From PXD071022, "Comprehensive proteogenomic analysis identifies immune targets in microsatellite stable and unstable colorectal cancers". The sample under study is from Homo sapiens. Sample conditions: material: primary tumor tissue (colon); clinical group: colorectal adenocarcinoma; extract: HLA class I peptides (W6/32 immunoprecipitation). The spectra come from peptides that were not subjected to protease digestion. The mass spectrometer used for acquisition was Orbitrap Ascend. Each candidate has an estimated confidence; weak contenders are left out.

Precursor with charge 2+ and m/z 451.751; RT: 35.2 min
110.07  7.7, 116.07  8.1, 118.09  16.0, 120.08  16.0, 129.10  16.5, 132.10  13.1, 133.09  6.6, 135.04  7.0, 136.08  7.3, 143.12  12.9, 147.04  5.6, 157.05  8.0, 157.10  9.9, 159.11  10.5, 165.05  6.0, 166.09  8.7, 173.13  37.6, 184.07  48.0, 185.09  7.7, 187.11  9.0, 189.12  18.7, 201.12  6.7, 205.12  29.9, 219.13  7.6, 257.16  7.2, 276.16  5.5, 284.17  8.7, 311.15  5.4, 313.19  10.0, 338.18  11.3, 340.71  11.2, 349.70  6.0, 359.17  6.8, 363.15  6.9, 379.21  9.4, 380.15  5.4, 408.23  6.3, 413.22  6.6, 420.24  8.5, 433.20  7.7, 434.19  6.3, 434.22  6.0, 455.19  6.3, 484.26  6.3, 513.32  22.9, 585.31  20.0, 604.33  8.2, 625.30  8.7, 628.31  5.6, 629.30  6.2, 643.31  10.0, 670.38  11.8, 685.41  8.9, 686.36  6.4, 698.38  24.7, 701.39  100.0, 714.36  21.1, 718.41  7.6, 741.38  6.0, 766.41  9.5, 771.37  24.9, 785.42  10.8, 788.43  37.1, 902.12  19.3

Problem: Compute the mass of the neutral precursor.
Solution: Evaluating 2 × (m/z − 1.00728) gives 901.487 Da.

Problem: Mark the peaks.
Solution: 118.09 (y1 +V) | 205.12 (y2 +S) | 718.41 (y7) | 408.23 (y8++ +P) | 185.09 (b2 +SP) | 484.26 (b5 +NKG) | 585.31 (b6 +T) | 698.38 (b7 +L) | 349.70 (b7++) | 785.42 (b8 +S) | 187.11 (y2-H2O) | 701.39 (y7-NH3) | 157.10 (a2)

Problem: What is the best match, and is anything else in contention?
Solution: SPNKGTLSV
ID confidence: high

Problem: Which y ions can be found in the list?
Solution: y1, y2, y7 and y8.

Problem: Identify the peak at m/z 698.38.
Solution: The signal at m/z 698.38 is annotated b7: the first 7 residues (SPNKGTL), charge 1+.

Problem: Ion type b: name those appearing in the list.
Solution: b2, b5, b6, b7 and b8.